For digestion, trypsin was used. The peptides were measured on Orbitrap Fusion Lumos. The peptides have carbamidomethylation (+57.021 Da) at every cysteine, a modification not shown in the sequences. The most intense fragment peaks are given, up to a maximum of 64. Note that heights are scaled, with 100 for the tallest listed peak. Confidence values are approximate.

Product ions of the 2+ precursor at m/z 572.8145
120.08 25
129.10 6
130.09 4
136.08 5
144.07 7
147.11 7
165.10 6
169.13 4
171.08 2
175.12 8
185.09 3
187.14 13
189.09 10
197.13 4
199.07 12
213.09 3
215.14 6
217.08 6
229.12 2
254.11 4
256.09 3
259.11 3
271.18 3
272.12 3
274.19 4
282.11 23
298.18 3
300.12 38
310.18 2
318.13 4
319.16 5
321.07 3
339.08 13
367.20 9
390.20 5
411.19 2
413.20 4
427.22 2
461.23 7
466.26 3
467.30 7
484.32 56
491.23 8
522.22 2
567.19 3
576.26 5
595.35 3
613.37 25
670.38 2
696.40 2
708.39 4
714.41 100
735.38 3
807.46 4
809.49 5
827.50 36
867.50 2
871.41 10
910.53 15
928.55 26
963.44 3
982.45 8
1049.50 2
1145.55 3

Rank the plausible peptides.
DTTLTEPVIR, 99%

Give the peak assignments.
y1 +R	175.12
y4 +PVI	484.32
y5 +E	613.37
y6 +T	714.41
y7 +L	827.50
y8 +T	928.55
b2 +DT	217.08
b3 +T	318.13
y2-NH3	271.18
y4-NH3	467.30
y5-H2O	595.35
y6-H2O	696.40
y7-H2O	809.49
y8-H2O	910.53
b2-H2O	199.07
b3-H2O	300.12
b4-H2O	413.20
a2	189.09
internal-PV-CO	169.13
internal-TL-CO	187.14
internal-PV	197.13
internal-TL	215.14
internal-TEPV	427.22